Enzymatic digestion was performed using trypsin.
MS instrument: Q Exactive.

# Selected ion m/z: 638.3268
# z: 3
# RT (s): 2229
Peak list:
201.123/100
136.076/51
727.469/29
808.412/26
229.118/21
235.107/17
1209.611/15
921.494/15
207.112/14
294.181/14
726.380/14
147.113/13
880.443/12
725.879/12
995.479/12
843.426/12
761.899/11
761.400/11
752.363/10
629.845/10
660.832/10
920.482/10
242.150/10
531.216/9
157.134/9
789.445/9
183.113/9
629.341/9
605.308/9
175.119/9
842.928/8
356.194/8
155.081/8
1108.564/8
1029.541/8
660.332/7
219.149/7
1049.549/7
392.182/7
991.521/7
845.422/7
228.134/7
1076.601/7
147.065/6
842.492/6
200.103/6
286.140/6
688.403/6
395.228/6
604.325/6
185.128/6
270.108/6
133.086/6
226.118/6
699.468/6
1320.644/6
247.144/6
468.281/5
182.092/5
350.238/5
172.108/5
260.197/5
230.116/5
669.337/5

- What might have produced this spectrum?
  DLYAIQTLDKDGNATFK
P(correct): 99%

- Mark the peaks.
  147.11 is y1+, 294.18 is y2+, 395.23 is y3+, 752.36 is y7+, 880.44 is y8+, 995.48 is y9+, 1108.56 is y10+, 1209.61 is y11+, 605.31 is y11++, 669.34 is y12++, 725.88 is y13++, 761.40 is y14++, 842.93 is y15++, 229.12 is b2+, 392.18 is b3+, 1320.64 is y12-NH3+, 660.33 is y12-H2O++, 660.83 is y12-NH3++, 201.12 is a2+, 157.13 is internal AI-CO, 185.13 is internal AI, 207.11 is internal YA-CO, 235.11 is internal YA, 242.15 is internal IQ, 136.08 is imm Y, 726.38 is y13++ M+1, 761.90 is y14++ M+1, 843.43 is y15++ M+1

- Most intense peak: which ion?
  Peak m/z 201.123 -> a2+: the first 2 residues (DL), charge 1+, minus CO.

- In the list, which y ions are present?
  y1, y2, y3, y7, y8, y9, y10, y11, y12, y13, y14 and y15.